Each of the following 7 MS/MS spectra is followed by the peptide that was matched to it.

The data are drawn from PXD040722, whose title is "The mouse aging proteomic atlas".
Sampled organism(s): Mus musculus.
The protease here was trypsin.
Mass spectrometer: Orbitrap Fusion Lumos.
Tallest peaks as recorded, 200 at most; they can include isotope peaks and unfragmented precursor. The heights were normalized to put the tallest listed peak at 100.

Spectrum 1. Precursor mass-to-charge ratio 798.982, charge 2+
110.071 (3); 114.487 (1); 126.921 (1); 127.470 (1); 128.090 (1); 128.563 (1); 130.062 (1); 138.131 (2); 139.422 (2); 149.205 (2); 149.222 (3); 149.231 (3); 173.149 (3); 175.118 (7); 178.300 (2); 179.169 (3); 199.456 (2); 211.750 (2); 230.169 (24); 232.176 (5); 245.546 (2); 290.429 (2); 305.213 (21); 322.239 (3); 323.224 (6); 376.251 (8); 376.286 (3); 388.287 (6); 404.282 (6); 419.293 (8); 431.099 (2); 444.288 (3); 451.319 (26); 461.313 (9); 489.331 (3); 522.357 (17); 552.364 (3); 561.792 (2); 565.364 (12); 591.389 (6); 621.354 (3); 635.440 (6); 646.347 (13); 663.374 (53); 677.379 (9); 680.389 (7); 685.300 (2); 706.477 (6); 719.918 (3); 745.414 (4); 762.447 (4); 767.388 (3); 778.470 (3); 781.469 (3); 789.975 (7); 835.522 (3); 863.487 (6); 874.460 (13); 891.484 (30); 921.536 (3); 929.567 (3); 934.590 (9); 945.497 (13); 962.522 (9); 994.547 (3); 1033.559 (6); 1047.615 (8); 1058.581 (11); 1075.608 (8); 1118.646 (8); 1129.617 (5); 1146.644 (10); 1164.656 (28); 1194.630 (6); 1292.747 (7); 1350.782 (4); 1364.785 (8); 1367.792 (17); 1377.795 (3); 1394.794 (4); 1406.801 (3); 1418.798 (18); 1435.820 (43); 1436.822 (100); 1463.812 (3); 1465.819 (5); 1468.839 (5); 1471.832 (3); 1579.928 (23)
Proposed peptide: [TMTpro]-RSDVEAIAK[TMTpro]
Conf.: very high, 99%
Mods: a TMTpro tag on the N-terminus and a TMTpro tag on K9; Taxon: Mus musculus; Neutral mass: 1595.949 Da; Stretches of unproven order: S2-D3
Peaks accounted for: 663.374 (b3); 891.484 (b5); 451.319 (y1); 305.213 (intact tag); 522.357 (y2); 945.497 (b6-17); 874.460 (b5-17); 646.347 (b3-17); 1058.581 (b7-17); 1146.644 (b8); 461.313 (b1); 962.522 (b6); 934.590 (y6); 1047.615 (a7); 1075.608 (b7); 1118.646 (y8-18); 789.975 (precursor-18^2); 635.440 (y3); 863.487 (a5); 706.477 (y4); 1129.617 (b8-17); 745.414 (b4-17); 762.447 (b4); 835.522 (y5)

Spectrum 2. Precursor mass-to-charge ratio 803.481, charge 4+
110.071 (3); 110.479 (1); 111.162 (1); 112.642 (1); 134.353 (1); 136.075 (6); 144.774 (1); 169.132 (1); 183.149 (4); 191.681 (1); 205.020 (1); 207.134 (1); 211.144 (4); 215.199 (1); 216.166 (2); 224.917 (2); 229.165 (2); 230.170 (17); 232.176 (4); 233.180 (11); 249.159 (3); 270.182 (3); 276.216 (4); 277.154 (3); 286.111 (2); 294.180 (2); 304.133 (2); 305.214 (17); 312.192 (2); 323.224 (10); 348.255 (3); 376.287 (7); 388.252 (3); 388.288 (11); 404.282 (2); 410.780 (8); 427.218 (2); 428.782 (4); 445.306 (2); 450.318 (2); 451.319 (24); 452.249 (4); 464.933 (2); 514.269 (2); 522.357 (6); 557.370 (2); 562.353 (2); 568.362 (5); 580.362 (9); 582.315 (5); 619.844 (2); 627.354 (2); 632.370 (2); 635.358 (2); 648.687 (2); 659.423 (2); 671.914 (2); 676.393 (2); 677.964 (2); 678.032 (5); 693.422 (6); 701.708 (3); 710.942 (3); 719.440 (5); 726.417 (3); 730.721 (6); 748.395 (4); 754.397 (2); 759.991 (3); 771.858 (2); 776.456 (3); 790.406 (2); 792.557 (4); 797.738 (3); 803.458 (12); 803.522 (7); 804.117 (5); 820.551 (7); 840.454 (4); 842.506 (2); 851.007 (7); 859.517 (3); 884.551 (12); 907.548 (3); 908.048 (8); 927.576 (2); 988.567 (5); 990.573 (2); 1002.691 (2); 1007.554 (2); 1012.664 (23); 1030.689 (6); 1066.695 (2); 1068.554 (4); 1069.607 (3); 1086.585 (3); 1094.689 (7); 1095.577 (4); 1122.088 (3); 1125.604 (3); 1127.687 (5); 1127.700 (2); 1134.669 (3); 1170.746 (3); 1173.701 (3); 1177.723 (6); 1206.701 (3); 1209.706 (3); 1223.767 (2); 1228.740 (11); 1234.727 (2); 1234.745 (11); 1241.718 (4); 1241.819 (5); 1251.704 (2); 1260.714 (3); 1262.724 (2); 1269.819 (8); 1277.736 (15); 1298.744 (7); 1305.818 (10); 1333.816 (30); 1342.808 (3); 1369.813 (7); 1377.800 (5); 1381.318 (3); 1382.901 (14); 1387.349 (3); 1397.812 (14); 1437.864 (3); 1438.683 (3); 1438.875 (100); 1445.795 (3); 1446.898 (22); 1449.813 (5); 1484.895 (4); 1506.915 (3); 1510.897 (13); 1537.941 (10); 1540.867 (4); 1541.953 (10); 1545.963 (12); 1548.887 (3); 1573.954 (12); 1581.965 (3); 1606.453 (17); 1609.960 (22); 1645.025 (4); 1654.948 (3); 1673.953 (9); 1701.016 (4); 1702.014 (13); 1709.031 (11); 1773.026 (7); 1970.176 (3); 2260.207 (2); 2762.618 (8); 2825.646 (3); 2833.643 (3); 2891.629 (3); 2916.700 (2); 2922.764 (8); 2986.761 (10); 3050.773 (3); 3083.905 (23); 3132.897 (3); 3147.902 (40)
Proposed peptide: [TMTpro]-M[Oxidation]K[TMTpro]PLM[Oxidation]GVIYVPLTDK[TMTpro]EK[TMTpro]
Conf.: very high, 99%
Mods: a TMTpro tag on the N-terminus, oxidation on M1, a TMTpro tag on K2, oxidation on M5, a TMTpro tag on K15 and a TMTpro tag on K17; Taxon: Mus musculus; Neutral mass: 3209.895 Da; Stretches of unproven order: P3-L4, P11-L12
Peaks accounted for: 1438.875 (y7); 1333.816 (b7-64); 451.319 (y1); 1012.664 (y3); 1609.960 (b9-64); 1446.898 (b8-64); 305.214 (intact tag); 1397.812 (b7); 1510.897 (b8); 884.551 (b2); 1709.031 (b10-64); 1234.745 (b6-64); 1228.740 (y5); 1537.941 (y8); 580.362 (y2); 1673.953 (b9); 820.551 (b2-64); 1298.744 (b6); 1094.689 (b4); 1369.813 (a7); 1773.026 (b10); 851.007 (y9^2); 136.075 (Imm-Y); 1030.689 (b4-64); 1177.723 (b5-64); 1127.687 (y4); 988.567 (PLTDK[TMTpro]E internal); 1701.016 (y9); 1241.718 (b5); 452.249 (b1); 907.548 (y10^2); 776.456 (y15^3); 859.517 (PLTDK[TMTpro] internal); 710.942 (y7-18^2); 270.182 (GVI internal); 1970.176 (y12); 562.353 (y2-18); 1066.695 (a4); 627.354 (PLM[Oxidation]GVI internal); 427.218 (PLTD internal); 312.192 (PLT internal); 514.269 (PLM[Oxidation]GV internal); 294.180 (PLT-18 internal); 304.133 (M[Oxidation]GV internal)

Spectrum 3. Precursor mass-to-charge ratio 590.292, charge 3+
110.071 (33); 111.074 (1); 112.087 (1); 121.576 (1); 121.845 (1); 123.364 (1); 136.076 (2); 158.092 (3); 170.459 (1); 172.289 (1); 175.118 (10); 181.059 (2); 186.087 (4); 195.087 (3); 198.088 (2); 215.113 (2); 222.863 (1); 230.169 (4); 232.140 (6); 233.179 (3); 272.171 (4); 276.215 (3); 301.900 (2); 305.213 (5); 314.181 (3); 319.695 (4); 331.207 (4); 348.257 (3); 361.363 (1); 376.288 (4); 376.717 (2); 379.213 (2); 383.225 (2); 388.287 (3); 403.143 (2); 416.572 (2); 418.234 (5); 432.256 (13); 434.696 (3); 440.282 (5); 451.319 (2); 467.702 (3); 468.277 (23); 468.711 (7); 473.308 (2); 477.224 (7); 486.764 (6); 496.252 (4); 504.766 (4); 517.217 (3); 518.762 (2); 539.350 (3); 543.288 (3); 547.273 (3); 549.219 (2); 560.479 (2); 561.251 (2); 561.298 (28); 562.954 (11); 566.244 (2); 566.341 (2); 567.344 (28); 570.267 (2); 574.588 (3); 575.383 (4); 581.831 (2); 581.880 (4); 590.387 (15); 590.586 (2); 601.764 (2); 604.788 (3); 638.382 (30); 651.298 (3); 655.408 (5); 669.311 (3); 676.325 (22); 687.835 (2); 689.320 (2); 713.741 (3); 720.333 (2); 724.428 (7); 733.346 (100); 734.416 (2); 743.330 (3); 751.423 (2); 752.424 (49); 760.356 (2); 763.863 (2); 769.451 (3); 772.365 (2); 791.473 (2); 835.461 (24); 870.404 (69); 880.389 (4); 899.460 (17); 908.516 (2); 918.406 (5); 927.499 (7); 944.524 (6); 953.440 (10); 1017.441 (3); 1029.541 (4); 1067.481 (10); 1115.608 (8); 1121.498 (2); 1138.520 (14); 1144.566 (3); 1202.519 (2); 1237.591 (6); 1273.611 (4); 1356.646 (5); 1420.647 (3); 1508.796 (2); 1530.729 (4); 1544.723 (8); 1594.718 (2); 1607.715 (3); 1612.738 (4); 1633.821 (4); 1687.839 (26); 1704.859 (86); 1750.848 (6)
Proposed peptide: [TMTpro]-YVANM[Oxidation]HGDETVGR
Conf.: very high, 99%
Mods: a TMTpro tag on the N-terminus and oxidation on M5; Taxon: Mus musculus; Neutral mass: 1767.854 Da; Stretches of unproven order: none
Peaks accounted for: 733.346 (y7); 870.404 (y8); 752.424 (b4); 110.071 (Imm-H); 638.382 (b3); 561.298 (y5); 567.344 (b2); 835.461 (b5-64); 468.277 (b1); 676.325 (y6); 899.460 (b5); 1138.520 (y11-64); 432.256 (y4); 1067.481 (y10-64); 175.118 (y1); 953.440 (y9-64); 724.428 (a4); 232.140 (y2); 1237.591 (y12-64); 440.282 (a1); 305.213 (intact tag); 186.087 (AN internal); 1029.541 (b7-64); 331.207 (y3); 1273.611 (b9-64); 539.350 (a2); 669.311 (b9^2); 543.288 (y5-18); 158.092 (y1-17); 1017.441 (y9); 604.788 (b8^2); 547.273 (b7^2); 1144.566 (b8-64); 1420.647 (b10-18); 651.298 (y12^2); 195.087 (HG internal); 314.181 (y3-17); 1202.519 (y11); 760.356 (b11-18^2); 734.416 (b4-18); 518.762 (b6^2); 566.244 (y10^2); 403.143 (GDET internal); 601.764 (y11^2); 215.113 (y2-17); 136.076 (Imm-Y); 111.074 (Imm-H iso1); 112.087 (Imm-R-17)

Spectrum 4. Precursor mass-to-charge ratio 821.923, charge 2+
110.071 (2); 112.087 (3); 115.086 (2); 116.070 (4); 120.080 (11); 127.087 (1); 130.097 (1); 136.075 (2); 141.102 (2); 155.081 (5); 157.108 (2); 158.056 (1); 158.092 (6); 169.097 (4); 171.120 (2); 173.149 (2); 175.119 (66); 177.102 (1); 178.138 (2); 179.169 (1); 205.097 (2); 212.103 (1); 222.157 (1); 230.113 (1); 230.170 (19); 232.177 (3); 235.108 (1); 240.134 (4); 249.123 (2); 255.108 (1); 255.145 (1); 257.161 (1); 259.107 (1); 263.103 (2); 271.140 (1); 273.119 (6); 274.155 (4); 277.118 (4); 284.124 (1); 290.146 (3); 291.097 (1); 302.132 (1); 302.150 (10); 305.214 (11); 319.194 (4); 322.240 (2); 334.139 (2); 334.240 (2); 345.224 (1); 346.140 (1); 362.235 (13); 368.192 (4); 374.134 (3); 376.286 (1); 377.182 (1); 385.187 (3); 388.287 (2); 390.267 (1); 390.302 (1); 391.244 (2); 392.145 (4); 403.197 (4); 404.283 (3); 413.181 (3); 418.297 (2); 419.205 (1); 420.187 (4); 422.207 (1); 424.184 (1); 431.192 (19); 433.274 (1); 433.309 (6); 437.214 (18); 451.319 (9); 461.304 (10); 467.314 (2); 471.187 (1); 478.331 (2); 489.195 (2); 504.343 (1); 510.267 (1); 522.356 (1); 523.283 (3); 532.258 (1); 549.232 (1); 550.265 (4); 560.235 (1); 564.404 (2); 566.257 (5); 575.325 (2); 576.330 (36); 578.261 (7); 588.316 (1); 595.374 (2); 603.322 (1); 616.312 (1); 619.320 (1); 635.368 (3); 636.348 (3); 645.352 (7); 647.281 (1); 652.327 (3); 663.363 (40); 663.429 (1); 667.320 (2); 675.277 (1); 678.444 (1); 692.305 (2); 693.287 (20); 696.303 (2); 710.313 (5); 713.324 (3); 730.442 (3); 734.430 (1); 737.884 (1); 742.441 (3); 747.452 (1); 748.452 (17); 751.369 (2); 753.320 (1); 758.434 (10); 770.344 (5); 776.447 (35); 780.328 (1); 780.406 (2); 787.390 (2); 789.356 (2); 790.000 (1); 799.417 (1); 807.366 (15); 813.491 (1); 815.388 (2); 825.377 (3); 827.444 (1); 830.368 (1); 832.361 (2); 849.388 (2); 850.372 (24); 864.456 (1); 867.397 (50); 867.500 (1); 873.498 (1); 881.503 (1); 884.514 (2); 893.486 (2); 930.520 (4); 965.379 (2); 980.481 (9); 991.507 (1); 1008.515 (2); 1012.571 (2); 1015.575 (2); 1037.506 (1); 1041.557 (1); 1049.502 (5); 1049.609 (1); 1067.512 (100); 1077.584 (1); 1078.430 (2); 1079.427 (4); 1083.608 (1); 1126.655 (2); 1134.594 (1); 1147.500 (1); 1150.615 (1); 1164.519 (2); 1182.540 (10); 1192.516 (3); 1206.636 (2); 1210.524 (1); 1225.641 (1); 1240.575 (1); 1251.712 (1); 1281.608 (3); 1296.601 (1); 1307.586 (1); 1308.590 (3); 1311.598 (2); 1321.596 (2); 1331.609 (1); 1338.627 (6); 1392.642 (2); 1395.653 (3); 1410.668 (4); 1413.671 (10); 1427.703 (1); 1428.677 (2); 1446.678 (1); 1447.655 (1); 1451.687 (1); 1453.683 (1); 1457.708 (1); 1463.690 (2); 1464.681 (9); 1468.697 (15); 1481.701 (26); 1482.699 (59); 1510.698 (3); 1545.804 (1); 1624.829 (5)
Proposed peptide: [TMTpro]-GVDSIPGFEFDR
Conf.: very high, 99%
Mods: a TMTpro tag on the N-terminus; Taxon: Mus musculus; Neutral mass: 1641.831 Da; Stretches of unproven order: none
Peaks accounted for: 1067.512 (y9); 175.119 (y1); 867.397 (y7); 663.363 (b4); 576.330 (b3); 776.447 (b5); 850.372 (y7-17); 693.287 (PGFEFD internal); 431.192 (PGFE internal); 437.214 (y3); 748.452 (a5); 362.235 (b1); 120.080 (Imm-F); 305.214 (intact tag); 1182.540 (y10); 302.150 (PGF internal); 758.434 (b5-18); 461.304 (b2); 980.481 (y8); 645.352 (b4-18); 578.261 (PGFEF internal); 433.309 (a2); 273.119 (y2-17); 158.092 (y1-17); 155.081 (PG internal); 566.257 (y4); 770.344 (y6); 1049.502 (y9-18); 420.187 (y3-17); 930.520 (b7); 392.145 (EFD internal); 277.118 (FE internal); 635.368 (a4); 290.146 (y2); 374.134 (EFD-18 internal); 1281.608 (y11); 713.324 (y5); 112.087 (Imm-R-17); 1206.636 (b9); 334.139 (GFE internal); 263.103 (FD internal); 849.388 (y7-18); 205.097 (GF internal); 157.108 (y1-18); 249.123 (FE-28 internal); 334.240 (a1); 696.303 (y5-17); 1077.584 (b8); 177.102 (GF-28 internal); 549.232 (y4-17); 753.320 (y6-17); 235.108 (FD-28 internal); 284.124 (VDS-18 internal); 419.205 (y3-18); 302.132 (VDS internal); 873.498 (b6); 127.087 (PG-28 internal); 424.184 (FEF internal); 259.107 (FE-18 internal)

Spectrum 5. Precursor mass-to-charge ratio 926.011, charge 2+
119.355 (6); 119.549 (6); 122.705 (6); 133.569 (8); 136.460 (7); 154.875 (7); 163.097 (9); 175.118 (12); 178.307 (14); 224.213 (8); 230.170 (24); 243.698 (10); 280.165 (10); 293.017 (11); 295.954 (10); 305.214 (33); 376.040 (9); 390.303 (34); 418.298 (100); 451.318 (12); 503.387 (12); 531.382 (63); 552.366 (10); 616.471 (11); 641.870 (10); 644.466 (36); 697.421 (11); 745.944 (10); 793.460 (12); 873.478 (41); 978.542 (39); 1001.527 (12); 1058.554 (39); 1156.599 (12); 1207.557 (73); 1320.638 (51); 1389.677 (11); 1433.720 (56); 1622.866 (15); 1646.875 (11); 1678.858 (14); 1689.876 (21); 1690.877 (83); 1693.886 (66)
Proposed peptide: [+304.2071]-LLLC[+45.9877]GGAPLSATTQR
Conf.: high, 90%
Taxon: Mus musculus; Neutral mass: 1850.007 Da
Peaks accounted for: 418.298 (b1); 1207.557 (y12); 531.382 (b2); 1433.720 (y14); 1320.638 (y13); 873.478 (y8); 978.542 (b7); 1058.554 (y11); 644.466 (b3); 390.303 (a1); 305.214 (intact tag); 175.118 (y1); 793.460 (b4); 1001.527 (y10); 503.387 (a2); 616.471 (a3)

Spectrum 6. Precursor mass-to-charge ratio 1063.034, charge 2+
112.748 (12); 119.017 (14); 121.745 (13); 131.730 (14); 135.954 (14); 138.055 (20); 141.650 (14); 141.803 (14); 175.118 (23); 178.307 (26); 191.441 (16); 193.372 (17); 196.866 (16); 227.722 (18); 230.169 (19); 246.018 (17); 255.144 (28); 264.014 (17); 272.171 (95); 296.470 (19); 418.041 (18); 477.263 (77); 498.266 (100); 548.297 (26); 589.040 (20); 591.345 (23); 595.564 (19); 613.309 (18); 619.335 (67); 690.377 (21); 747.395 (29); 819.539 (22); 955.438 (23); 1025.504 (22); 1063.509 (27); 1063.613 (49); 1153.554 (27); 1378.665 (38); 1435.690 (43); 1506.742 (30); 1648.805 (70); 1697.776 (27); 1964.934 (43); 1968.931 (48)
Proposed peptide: [TMTpro]-GDAAAGPGAGAGAGAAAEPEPR
Conf.: high, 90%
Mods: a TMTpro tag on the N-terminus; Taxon: Mus musculus; Neutral mass: 2124.053 Da; Stretches of unproven order: G1-D2, P7-A9, G10-A11, G12-E18, P19-E20
Peaks accounted for: 498.266 (y4); 272.171 (y2); 477.263 (b2); 1648.805 (y20); 619.335 (b4); 1435.690 (y17); 1378.665 (y16); 1506.742 (y18); 747.395 (b6); 255.144 (y2-17); 1153.554 (y13); 548.297 (b3); 175.118 (y1); 591.345 (a4); 1025.504 (y11); 690.377 (b5)

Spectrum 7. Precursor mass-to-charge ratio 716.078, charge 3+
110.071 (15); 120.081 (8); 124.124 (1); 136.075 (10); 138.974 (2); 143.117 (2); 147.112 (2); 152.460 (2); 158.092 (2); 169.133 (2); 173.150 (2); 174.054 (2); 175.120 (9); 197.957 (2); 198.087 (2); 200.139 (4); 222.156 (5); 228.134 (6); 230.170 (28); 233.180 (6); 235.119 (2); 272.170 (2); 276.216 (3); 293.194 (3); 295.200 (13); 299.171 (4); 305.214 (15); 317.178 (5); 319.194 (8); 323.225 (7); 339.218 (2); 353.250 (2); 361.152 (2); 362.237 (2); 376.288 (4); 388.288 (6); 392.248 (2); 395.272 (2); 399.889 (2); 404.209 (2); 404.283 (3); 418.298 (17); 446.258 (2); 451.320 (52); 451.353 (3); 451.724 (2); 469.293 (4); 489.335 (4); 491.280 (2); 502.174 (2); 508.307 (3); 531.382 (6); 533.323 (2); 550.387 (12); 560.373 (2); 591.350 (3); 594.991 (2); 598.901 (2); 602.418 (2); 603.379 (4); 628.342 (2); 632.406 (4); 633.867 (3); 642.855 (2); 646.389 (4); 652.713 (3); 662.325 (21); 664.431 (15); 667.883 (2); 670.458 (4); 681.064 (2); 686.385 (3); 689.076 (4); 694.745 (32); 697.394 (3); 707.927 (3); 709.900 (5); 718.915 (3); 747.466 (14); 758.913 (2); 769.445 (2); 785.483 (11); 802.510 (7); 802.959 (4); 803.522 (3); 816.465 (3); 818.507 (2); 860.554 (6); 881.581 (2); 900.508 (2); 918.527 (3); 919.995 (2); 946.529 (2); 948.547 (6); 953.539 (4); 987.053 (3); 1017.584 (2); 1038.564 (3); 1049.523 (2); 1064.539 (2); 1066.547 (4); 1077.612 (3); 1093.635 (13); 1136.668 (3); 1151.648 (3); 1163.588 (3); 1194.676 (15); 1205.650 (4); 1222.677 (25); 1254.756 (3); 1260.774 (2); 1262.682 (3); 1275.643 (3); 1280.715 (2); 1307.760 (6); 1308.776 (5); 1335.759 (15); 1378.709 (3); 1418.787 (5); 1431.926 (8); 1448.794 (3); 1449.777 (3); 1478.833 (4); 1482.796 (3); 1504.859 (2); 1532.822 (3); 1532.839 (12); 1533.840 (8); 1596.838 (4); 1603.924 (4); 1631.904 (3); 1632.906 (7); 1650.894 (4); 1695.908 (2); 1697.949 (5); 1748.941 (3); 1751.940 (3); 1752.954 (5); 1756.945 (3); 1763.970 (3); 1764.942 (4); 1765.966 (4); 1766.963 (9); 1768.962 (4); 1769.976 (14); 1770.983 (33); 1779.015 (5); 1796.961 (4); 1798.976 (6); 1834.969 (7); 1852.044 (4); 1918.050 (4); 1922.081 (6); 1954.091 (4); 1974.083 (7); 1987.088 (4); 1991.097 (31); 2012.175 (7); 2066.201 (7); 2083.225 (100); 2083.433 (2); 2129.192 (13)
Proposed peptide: [TMTpro]-LLRDYQELM[Oxidation]NVK[TMTpro]
Conf.: very high, 99%
Mods: a TMTpro tag on the N-terminus, oxidation on M9 and a TMTpro tag on K12; Taxon: Homo sapiens; Neutral mass: 2145.212 Da; Stretches of unproven order: R3-D4, Y5-Q6
Peaks accounted for: 451.320 (y1); 694.745 (precursor-64^3); 1222.677 (b7); 418.298 (b1); 1194.676 (a7); 664.431 (y3); 305.214 (intact tag); 1335.759 (b8); 747.466 (y4-64); 1093.635 (b6); 550.387 (y2); 1532.839 (b10-64); 785.483 (b4-17); 136.075 (Imm-Y); 1533.840 (b10-64 iso1); 802.510 (b4); 948.547 (b5-17); 860.554 (y5-64); 1307.760 (a8); 531.382 (b2); 1418.787 (b9-64); 1205.650 (b7-17); 670.458 (b3-17); 1596.838 (b10); 1631.904 (b11-64); 1482.796 (b9); 1280.715 (y8-64); 1695.908 (b11); 361.152 (M[Oxidation]NV internal)